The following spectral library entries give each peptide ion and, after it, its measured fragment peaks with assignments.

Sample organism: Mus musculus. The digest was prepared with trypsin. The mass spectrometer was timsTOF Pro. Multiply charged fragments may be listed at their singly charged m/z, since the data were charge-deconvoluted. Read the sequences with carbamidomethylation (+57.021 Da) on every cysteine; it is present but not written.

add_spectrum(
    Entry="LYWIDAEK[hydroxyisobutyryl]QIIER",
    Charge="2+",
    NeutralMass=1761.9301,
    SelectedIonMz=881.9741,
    MZ=[251.167,272.174,300.169,304.161,307.146,350.155,417.245,436.241,463.233,485.817,486.233,509.918,530.325,531.240,548.320,576.319,594.323,613.631,637.309,648.293,649.402,653.284,653.909,658.380,676.316,691.339,722.011,732.968,736.208,754.391,762.372,766.422,766.936,778.341,790.386,791.738,795.390,820.288,830.418,858.407,873.964,884.426,884.471,884.955,891.417,933.651,935.224,936.448,978.821,979.513,984.993,987.513,993.068,997.109,1001.562,1003.804,1027.345,1054.884,1062.542,1064.878,1072.598,1081.068,1095.368,1097.555,1107.558,1123.062,1159.960,1167.193,1170.620,1187.625,1190.618,1203.935,1208.448,1232.185,1273.648,1295.653,1300.714,1314.593,1335.169,1336.662,1438.698,1452.729,1455.680,1459.787,1468.776,1486.786,1486.803,1525.766,1600.828,1602.761,1608.774,1633.925,1649.848,1696.984,1720.815,1746.053,1763.935,1967.036,2286.096,2690.469],
    height=[3,4,4,3,3,3,7,4,50,2,2,3,6,3,5,17,3,3,3,3,2,3,2,11,3,6,2,2,3,4,4,3,6,4,3,2,4,2,3,4,5,8,7,6,7,4,3,3,4,4,3,4,3,4,22,3,3,3,4,2,11,2,3,3,6,6,4,2,4,84,3,5,3,3,2,3,13,3,2,3,4,4,8,2,14,96,5,4,4,7,5,4,13,3,3,8,100,3,5,4],
    ion=["","int. WI-CO","int. WI","y2","","","y3","","b3","","int. WIDA","","y4","","a4","b4","y9++","","","","","","","y5","","b5","","","","","b6","","","","","","","","","","","","","","b7","","","","","","","","","","y7","","","","","","y8","","","","","","","","y9-NH3","y9","","","","","","","y10","","","","","","","b11","y11-H2O","y11","","","","","","","y12","","","","","","",""]
)
Reliability: very likely

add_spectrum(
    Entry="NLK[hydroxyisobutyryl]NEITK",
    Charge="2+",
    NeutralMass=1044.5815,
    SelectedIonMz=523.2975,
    MZ=[228.081,228.132,233.163,248.163,361.246,392.197,402.205,404.230,424.241,426.243,437.244,442.264,448.757,456.264,458.224,466.780,472.267,505.787,533.271,545.364,556.309,571.309,587.300,599.284,604.330,609.281,627.310,636.317,679.304,685.352,712.343,747.399,771.448,773.486,799.437,800.446,801.424,818.459,848.452,858.433,864.446,899.465,917.465,931.550,935.483,941.531,945.474,1008.541,1011.545,1027.571,1030.560,1045.590],
    height=[1,2,1,2,4,1,1,2,1,2,2,12,3,2,5,4,2,3,3,4,2,2,1,1,32,1,2,1,1,3,1,11,2,1,2,2,1,67,15,3,2,2,4,4,24,48,3,2,6,15,7,100],
    ion=["","b2","","y2","y3","","","","","","","b3","","","int. K[hydroxyisobutyryl]NE","","y4-H2O","","","","b4","int. LK[hydroxyisobutyryl]NE","y5-NH3","","y5","","","","","b5","","","","","","y6-H2O","y6-NH3","y6","","","","b7","","y7","","","","","","","","prec"]
)
Reliability: very likely

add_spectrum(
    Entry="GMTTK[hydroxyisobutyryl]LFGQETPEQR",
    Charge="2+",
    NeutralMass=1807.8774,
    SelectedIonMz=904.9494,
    MZ=[529.274,605.299,630.324,633.349,672.340,690.381,700.370,718.380,759.366,760.376,847.441,865.447,867.449,881.918,906.569,907.384,909.924,922.469,944.445,1091.514,1179.575,1204.595,1280.623,1418.723,1773.854,1790.879,1806.972,1808.888],
    height=[16,3,5,1,1,2,2,5,3,4,1,6,2,1,12,2,1,1,14,8,1,5,4,1,5,10,15,100],
    ion=["y4","b5","y5","","","","b6-H2O","b6","y6","","b7-H2O","b7","","","","","","b8","y8","y9","b10","y10","b11","y11","","","","prec"]
)
Reliability: very likely

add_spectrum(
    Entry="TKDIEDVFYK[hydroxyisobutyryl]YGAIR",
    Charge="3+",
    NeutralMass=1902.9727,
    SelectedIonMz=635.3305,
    MZ=[233.151,350.206,358.158,379.192,387.212,397.228,401.704,416.230,416.263,418.261,451.737,460.738,467.157,475.240,477.278,496.283,522.921,525.222,526.282,533.758,542.265,579.323,584.815,588.308,589.787,591.496,597.328,601.918,603.341,655.339,662.321,671.327,685.330,700.843,702.331,723.876,724.362,736.354,746.948,754.365,775.426,789.883,793.457,801.396,808.888,809.401,822.430,865.435,870.416,881.470,882.386,883.887,894.931,900.923,909.120,915.393,948.475,949.466,950.944,952.482,956.513,956.524,958.517,967.443,1029.433,1056.516,1083.538,1103.591,1111.520,1112.540,1113.526,1116.609,1118.577,1128.558,1129.540,1130.566,1197.562,1212.603,1226.593,1297.665,1307.653,1325.660,1460.733,1488.729,1885.964,1903.986],
    height=[2,3,3,3,3,7,4,2,29,3,3,4,1,4,3,2,2,1,2,2,6,100,3,3,3,4,3,4,2,3,2,3,3,3,14,4,2,3,3,3,3,4,41,43,6,5,3,2,2,2,3,2,2,2,4,3,13,11,2,2,9,17,6,2,2,1,2,27,22,3,2,1,2,7,8,4,2,1,7,12,6,42,12,12,13,55],
    ion=["","","","","","y6++","","","y4","","","","","","","","","","","","","y5","","","","","","","","","","","","","b6","y11++","","b11-NH3++","","","","","y6","b7","b13++","","","b14++","","","","","","","","","b8","","","","","y7","","","","","a9","y8","b9","","","","","","","","","","","a10","b10-H2O","b10","a11","b11","","prec"]
)
Reliability: very likely